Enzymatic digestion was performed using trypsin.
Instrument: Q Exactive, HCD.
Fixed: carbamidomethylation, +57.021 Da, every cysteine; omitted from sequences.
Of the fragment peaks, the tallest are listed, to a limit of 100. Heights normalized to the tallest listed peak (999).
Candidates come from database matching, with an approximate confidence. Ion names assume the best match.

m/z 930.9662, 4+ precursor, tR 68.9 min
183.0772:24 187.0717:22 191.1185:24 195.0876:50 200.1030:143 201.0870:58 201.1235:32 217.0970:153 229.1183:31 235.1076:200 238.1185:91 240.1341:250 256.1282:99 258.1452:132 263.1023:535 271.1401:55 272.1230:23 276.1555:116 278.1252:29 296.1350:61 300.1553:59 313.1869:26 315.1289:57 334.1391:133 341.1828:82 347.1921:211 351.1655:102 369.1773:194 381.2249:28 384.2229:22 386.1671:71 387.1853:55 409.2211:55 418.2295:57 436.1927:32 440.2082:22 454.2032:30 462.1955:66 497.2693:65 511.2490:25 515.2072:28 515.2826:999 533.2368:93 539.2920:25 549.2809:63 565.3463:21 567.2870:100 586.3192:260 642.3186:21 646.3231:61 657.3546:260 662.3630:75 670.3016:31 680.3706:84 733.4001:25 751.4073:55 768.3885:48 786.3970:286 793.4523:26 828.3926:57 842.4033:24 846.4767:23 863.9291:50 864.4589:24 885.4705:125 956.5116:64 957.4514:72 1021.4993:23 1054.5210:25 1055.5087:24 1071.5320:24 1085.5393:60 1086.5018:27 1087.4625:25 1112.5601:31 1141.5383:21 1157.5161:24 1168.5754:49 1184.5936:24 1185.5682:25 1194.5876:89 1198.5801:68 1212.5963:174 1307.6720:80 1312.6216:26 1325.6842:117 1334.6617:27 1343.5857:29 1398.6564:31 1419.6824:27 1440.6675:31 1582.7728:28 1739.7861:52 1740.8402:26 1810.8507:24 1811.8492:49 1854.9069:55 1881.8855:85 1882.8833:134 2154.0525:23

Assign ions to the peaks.
276.1555 (y2 +EK); 347.1921 (y3 +A); 418.2295 (y4 +A); 515.2826 (y5 +P); 258.1452 (y5++); 586.3192 (y6 +A); 657.3546 (y7 +A); 786.3970 (y8 +E); 885.4705 (y9 +V); 956.5116 (y10 +A); 1085.5393 (y11 +E); 863.9291 (y16++); 1021.4993 (y19++ +EAD); 1198.5801 (y23++); 263.1023 (b2 +FD); 334.1391 (b3 +A); 462.1955 (b4 +Q); 533.2368 (b5 +A); 646.3231 (b6 +L); 1054.5210 (b10); 1212.5963 (b12 +GT); 1325.6842 (b13 +I); 497.2693 (y5-H2O); 768.3885 (y8-H2O); 1141.5383 (y22-NH3++); 1194.5876 (b12-H2O); 1307.6720 (b13-H2O); 235.1076 (a2); 183.0772 (internal EA-H2O); 187.0717 (internal DA); 195.0876 (internal HG); 200.1030 (internal AQ); 201.0870 (internal EA); 201.1235 (internal LS); 229.1183 (internal VE); 238.1185 (internal PAS-H2O); 240.1341 (internal AAP); 256.1282 (internal PAS); 271.1401 (internal AQA); 272.1230 (internal EAA); 278.1252 (internal SAH-H2O); 296.1350 (internal SAH); 300.1553 (internal VEA); 313.1869 (internal QAL); 315.1289 (internal DAQ); 369.1773 (internal EAAP); 384.2229 (internal AQAL); 386.1671 (internal DAQA); 387.1853 (internal ASVE); 409.2211 (internal LSAH)

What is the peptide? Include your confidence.
FDAQALLSAHGTIPASVEADQREVEEAVEAAPAAEK
Assignment confidence: 99%
Not ruled out: n/a

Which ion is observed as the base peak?
The identity of the m/z 515.2826 peak is y5: the last 5 residues (PAAEK), charge 1+.